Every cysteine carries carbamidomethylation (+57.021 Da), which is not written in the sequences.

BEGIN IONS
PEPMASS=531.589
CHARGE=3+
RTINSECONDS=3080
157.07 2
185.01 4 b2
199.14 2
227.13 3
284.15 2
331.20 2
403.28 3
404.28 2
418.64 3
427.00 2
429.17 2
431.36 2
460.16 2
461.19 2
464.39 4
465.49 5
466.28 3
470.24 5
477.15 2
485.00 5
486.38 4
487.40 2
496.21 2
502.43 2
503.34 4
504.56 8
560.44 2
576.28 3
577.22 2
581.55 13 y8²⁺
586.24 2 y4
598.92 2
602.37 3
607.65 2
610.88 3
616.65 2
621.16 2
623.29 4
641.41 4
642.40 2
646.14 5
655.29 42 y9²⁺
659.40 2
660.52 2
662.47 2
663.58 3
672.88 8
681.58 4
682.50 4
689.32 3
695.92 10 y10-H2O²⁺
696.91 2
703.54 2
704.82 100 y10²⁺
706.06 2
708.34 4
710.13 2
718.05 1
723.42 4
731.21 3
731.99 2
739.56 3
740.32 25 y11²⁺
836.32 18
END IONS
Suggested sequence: IAVFDKM[+15.9949]WTYM[+15.9949]R [firm]
Mods: oxidation on M7 and oxidation on M11
Bonds covered: 5 of 11
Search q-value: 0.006
Precursor neutral mass: 1591.745 Da
Order taken from the database: D5-W8, T9-R12

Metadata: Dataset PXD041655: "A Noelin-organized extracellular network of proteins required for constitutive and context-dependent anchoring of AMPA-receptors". Species listed for the study: Mus musculus and Rattus norvegicus. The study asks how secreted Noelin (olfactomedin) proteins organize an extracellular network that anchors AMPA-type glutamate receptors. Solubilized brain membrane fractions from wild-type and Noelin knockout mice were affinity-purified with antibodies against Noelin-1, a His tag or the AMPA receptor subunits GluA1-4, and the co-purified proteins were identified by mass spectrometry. Digestion of the proteins employed trypsin. The data were collected using CID fragmentation. Fragment m/z values are accurate only to about 0.5.